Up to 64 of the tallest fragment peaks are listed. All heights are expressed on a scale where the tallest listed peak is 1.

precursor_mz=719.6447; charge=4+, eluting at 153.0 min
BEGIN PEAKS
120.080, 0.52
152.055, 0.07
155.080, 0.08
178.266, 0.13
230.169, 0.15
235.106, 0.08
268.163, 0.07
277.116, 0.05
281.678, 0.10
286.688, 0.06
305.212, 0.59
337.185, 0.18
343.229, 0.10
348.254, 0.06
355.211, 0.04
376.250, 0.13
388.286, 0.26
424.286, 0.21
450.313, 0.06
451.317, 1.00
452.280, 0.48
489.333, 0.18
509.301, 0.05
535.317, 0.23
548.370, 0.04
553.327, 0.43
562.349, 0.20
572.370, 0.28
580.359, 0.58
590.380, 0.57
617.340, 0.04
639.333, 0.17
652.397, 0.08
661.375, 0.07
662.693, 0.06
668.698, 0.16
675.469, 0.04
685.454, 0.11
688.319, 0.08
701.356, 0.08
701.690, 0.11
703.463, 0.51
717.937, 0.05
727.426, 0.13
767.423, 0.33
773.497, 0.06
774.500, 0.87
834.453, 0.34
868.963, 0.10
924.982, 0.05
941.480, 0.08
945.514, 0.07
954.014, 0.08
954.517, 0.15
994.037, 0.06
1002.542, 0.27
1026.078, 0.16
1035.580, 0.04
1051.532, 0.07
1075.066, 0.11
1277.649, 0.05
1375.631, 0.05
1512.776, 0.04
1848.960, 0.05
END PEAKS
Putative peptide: [+304.2071]-ALTLAPGLS[+79.9663]PARPLFGSDFEK[+304.2071] [0.98]
Modifications: a TMTpro tag on the N-terminus, phosphorylation on S9 and a TMTpro tag on K21
Molecular formula: C117[13C]14H210N27[15N]4O38P
Monoisotopic mass: 2874.5542 Da
Error: -1.6 ppm
Share of listed intensity explained: 65%
Backbone bonds with an ion: 9 of 20
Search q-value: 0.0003
Precursor neutral mass: 2874.550 Da
Order not fixed by the main ion series: P6-S9, P10-D18
Matched peaks:
m/z 120.080: immonium F
m/z 155.080: internal PG
m/z 268.163: internal PGL
m/z 277.116: internal FE
m/z 281.678: y2-H2O++
m/z 305.212: whole tag
m/z 348.254: a1
m/z 355.211: y3-H2O++
m/z 376.250: b1
m/z 451.317: y1
m/z 489.333: b2
m/z 562.349: y2-H2O
m/z 572.370: b3-H2O
m/z 580.359: y2
m/z 590.380: b3
m/z 675.469: a4
m/z 685.454: b4-H2O
m/z 701.356: y16+++
m/z 701.690: y16+++ iso1
m/z 703.463: b4
m/z 717.937: b12-H3PO4++
m/z 727.426: y3
m/z 774.500: b5
m/z 834.453: y12++
m/z 868.963: y13-H3PO4++
m/z 954.014: y15-H3PO4++
m/z 954.517: y15-H3PO4++ iso1
m/z 1002.542: y16-H3PO4++
m/z 1026.078: b18-H3PO4++
m/z 1051.532: y16++
m/z 1075.066: b18++

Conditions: Sample conditions: fraction: 1. The protein sample was treated with trypsin for digestion. The experiment used HCD for fragmentation.